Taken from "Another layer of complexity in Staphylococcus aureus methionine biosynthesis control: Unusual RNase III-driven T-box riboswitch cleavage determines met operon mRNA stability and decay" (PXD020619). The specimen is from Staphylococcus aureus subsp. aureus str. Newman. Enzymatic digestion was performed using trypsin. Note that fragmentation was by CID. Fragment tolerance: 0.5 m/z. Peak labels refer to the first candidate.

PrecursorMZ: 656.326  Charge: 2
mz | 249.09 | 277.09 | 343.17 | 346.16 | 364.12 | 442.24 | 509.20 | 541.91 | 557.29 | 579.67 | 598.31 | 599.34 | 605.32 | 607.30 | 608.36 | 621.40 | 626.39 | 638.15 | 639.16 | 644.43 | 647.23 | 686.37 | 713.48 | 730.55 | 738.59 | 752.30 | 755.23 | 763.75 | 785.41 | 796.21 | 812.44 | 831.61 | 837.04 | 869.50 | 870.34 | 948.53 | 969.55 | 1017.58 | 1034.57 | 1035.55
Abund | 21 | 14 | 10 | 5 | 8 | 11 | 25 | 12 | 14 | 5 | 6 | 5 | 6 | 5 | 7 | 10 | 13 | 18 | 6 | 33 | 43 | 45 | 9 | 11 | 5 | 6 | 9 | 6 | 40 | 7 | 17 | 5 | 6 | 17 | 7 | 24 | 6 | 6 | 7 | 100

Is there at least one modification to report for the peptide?
Yes, modified as follows: a heavy SILAC label on R11.

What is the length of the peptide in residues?
A total of 11 residues.

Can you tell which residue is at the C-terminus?
Arginine, R.

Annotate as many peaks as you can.
mz,ion
343.17,y3
442.24,y4
557.29,y5
686.37,y6
785.41,y7
948.53,y8
1035.55,y9
277.09,b2
364.12,b3
626.39,b5
755.23,b6
870.34,b7
969.55,b8
1017.58,y9-H2O
346.16,b3-H2O
509.20,b4-H2O
608.36,b5-H2O
249.09,a2
598.31,a5
647.23,parent-H2O²⁺

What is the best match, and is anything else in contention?
#1 YLSYVEDVGTR[+10.0083] - 0.99

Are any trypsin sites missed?
None present.